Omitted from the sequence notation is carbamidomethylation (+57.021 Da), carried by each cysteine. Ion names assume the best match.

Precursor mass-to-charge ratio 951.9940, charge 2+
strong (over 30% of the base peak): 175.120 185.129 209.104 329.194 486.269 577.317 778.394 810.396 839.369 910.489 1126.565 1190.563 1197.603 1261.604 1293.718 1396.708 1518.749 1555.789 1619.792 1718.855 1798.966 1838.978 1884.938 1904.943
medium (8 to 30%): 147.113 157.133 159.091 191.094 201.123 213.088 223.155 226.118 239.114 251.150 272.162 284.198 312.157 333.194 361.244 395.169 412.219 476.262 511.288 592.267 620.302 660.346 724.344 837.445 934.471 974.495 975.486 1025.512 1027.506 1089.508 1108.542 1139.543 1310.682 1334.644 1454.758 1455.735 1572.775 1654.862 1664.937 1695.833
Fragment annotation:
| m/z | ion |
|---|---|
| 175.120 | y(1) |
| 329.194 | y(3) |
| 476.262 | y(4) |
| 577.317 | y(5) |
| 724.344 | y(6) |
| 974.495 | y(8) |
| 1089.508 | y(9) |
| 1190.563 | y(10) |
| 1261.604 | y(11) |
| 1518.749 | y(14) |
| 1619.792 | y(15) |
| 810.396 | y(15)++ |
| 1718.855 | y(16) |
| 185.129 | b(2) |
| 284.198 | b(3) |
| 660.346 | y(6)-CH4SO |
| 910.489 | y(8)-CH4SO |
| 1025.512 | y(9)-CH4SO |
| 1126.565 | y(10)-CH4SO |
| 1197.603 | y(11)-CH4SO |
| 1310.682 | y(12)-CH4SO |
| 1555.789 | y(15)-CH4SO |
| 778.394 | y(15)-CH4SO++ |
| 1654.862 | y(16)-CH4SO |
| 511.288 | b(6)-H2O |
| 157.133 | a(2) |
| 272.162 | int(AVT) |
Rank 1: IAVTGSIATDHLM[Oxidation]TFPGR
Estimated probability: 0.99
Mods: oxidation on M13 | Elemental formula: C83H135N23O26S | Monoisotopic mass: 1901.9669 Da | Error: +3.4 ppm | Cleavages seen: 12 of 17 | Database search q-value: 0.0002 | From protein: Adenosine kinase (adoK, A0ABY3Z800) | Organism: Streptomyces rimosus | Measured neutral mass: 1901.973 Da

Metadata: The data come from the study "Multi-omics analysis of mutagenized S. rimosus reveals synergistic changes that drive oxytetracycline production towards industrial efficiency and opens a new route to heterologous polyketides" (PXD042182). In terms of species, the sample is from Streptomyces rimosus subsp. rimosus. Experimental condition: material: cells. Cleaved with trypsin. Acquired on Q Exactive HF. The software merged each recognised isotope cluster into one peak at charge 1.